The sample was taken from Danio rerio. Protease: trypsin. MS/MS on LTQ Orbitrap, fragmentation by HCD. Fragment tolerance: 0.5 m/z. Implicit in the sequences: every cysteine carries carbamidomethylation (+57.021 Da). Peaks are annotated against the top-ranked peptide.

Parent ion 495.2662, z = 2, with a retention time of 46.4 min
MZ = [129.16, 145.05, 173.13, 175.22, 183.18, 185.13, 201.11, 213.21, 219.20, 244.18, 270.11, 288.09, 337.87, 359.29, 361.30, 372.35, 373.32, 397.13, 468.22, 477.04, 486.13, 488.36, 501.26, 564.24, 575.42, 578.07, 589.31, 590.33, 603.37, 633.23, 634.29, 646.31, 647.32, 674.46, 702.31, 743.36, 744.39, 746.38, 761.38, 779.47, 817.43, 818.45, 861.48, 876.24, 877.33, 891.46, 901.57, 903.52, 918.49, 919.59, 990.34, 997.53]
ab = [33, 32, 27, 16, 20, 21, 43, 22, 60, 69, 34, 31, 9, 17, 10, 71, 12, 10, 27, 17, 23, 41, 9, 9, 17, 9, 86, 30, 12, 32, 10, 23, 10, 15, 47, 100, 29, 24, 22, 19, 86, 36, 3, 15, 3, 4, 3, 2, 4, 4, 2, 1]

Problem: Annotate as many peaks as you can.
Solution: y1 +R = 175.22, y3 +IA = 359.29, y4 +E = 488.36, y5 +T = 589.31, y6 +L = 702.31, y7 +D = 817.43, y8 +T = 918.49, b2 +AT = 173.13, b3 +D = 288.09, b7 = 744.39, y8-NH3 = 901.57, b3-H2O = 270.11, a2 = 145.05, parent-H2O++ = 486.13, y5 iso1 = 590.33, y7 iso1 = 818.45

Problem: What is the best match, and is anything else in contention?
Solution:
* ATDLTEIAR (near certain)

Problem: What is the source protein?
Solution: All-trans-retinyl ester 13-cis isomerohydrolase (rpe65b, A9C3R9), residues 507 to 515; number of other genes with the same peptide: 1.